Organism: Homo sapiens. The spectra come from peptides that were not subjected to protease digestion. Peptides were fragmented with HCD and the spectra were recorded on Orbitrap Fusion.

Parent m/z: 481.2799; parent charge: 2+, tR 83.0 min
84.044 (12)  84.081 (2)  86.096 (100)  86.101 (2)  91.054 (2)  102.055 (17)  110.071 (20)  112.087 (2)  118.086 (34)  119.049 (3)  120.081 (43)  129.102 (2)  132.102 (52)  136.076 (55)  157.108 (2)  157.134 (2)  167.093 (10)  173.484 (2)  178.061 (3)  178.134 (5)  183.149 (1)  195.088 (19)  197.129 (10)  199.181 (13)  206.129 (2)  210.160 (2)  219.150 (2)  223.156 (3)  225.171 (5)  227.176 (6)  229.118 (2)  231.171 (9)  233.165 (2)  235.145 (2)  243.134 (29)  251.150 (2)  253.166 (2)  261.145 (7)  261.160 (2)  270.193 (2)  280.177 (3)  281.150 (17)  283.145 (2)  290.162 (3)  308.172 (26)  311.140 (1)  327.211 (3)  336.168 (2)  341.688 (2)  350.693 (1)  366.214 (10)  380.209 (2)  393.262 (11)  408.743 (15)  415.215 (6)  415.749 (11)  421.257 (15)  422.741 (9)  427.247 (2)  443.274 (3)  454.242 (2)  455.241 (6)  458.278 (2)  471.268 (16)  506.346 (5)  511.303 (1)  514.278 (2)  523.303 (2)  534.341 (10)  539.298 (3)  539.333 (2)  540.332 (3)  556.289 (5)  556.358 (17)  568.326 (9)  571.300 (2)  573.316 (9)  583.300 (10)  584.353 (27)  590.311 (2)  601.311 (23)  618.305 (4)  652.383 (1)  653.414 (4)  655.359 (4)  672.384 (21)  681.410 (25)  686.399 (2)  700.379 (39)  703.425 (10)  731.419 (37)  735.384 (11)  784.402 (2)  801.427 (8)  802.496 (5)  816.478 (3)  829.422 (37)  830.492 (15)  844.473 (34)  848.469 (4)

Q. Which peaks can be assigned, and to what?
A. 118.086 is y1 | 281.150 is y2 | 735.384 is y6 | 848.469 is y7 | 227.176 is b2 | 421.257 is b4 | 534.341 is b5 | 681.410 is b6 | 844.473 is b7 | 422.741 is b7++ | 199.181 is a2 | 393.262 is a4 | 506.346 is a5 | 653.414 is a6 | 816.478 is a7 | 308.172 is internal-LGH | 455.241 is internal-GHIF | 86.096 is imm(L/I) | 110.071 is imm(H) | 120.081 is imm(F) | 136.076 is imm(Y)

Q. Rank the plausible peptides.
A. LLGHIFYV
Probability correct: 0.99